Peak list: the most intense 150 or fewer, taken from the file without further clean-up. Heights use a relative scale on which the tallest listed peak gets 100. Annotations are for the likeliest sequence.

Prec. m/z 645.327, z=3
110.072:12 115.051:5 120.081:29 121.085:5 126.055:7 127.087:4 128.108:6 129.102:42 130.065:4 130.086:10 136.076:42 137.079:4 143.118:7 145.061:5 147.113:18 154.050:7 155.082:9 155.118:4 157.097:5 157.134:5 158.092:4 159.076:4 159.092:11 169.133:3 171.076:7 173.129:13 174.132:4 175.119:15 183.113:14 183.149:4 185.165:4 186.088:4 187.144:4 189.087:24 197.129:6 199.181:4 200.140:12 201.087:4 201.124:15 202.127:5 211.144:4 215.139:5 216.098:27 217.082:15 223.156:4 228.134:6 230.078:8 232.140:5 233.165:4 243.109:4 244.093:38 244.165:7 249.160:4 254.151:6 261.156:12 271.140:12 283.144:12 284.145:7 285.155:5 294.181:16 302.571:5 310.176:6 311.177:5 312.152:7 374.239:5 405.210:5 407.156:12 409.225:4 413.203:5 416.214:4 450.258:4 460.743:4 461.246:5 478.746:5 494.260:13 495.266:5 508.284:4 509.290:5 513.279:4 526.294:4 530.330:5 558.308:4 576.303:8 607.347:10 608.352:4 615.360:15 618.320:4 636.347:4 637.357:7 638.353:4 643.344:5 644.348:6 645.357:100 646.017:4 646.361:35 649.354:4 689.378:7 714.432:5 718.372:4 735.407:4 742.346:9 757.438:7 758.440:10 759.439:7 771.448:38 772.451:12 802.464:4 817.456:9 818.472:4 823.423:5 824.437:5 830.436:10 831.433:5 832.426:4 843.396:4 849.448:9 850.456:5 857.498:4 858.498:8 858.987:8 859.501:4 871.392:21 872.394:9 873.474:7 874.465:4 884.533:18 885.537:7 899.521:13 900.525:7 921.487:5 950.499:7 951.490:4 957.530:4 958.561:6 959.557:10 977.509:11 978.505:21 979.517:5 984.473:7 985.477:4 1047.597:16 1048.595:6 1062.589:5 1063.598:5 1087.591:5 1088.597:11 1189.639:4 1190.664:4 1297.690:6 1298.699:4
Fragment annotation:
- y1-H2O, 129.10
- Imm-F, 120.08
- b9, 871.39
- y1, 147.11
- y2, 294.18
- y4, 494.26
- y5, 607.35
- y1-NH3, 130.09
- b9 13C, 872.39
- y7, 849.45
- b8, 742.35
- b3, 230.08
- b10, 984.47
- y8, 950.50
- y3-H2O, 405.21
- y7 13C, 850.46
- y4 13C, 495.27
- b2, 115.05
- Imm-F 13C, 121.09
- y6, 735.41
- a9, 843.40
- b10 13C, 985.48
- y7-NH3, 832.43
- y5 13C, 608.35
- y6-NH3, 718.37
- y7-H2O++, 416.21
Peptide matches:
#1 GGDAGRLDELTNQIAEFK [99%]
Elemental formula: C82H132N24O30
Theoretical neutral mass: 1932.9541 Da
Matched intensity: 19%
Bond coverage: 11 of 17
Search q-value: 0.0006
From protein: Glycerol kinase (GEV33_010568, A0A8J6HDS5)

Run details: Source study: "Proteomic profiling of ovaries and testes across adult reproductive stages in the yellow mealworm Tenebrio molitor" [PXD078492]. Sampled organism(s): Tenebrio molitor. Experimental condition: material: ovary; time: 1 days post-eclosion. Protein digestion was performed with trypsin. How were the spectra acquired? On Q Exactive HF, using HCD.